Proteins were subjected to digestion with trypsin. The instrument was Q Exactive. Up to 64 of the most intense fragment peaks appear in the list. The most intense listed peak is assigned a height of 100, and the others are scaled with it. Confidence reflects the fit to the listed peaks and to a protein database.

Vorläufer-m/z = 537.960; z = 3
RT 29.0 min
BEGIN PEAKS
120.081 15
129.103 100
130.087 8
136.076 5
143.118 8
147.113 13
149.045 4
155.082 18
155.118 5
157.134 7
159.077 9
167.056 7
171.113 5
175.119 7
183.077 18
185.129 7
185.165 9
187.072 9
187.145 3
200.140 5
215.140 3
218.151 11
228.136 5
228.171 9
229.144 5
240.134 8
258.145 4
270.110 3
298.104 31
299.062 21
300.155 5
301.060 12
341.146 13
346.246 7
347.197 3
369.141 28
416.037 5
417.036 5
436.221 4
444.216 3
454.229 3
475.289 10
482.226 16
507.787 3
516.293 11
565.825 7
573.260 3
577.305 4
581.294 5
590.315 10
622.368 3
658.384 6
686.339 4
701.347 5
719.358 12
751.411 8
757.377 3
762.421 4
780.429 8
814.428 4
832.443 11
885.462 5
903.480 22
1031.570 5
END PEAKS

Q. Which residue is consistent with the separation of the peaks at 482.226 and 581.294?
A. With a residue mass of 99.068, valine (V) matches the gap of 99.068.

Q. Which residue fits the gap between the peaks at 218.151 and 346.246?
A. It works out to 128.095, which fits lysine (K) (residue mass 128.095).

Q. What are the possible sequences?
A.
* [Gln->pyro-Glu]-QADALVKALEDEKAK	firm

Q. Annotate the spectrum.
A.
129.103 y1-H2O
130.087 y1-NH3
147.113 y1
155.082 a2
157.134 internal AL-CO
159.077 internal AD-CO
183.077 b2
185.129 internal AL
187.072 internal AD
200.140 y2-H2O
218.151 y2
228.171 internal VK
229.144 y4-H2O^2
240.134 internal EK-H2O
258.145 internal EK
270.110 a3
298.104 b3
300.155 internal DAL
341.146 a4
346.246 y3
369.141 b4
454.229 a5
475.289 y4
482.226 b5
516.293 y9^2
565.825 y10^2
581.294 b6
590.315 y5
622.368 y11^2
701.347 y6-H2O
719.358 y6
762.421 b8-H2O
780.429 b8
814.428 y7-H2O
832.443 y7
885.462 y8-H2O
903.480 y8
1031.570 y9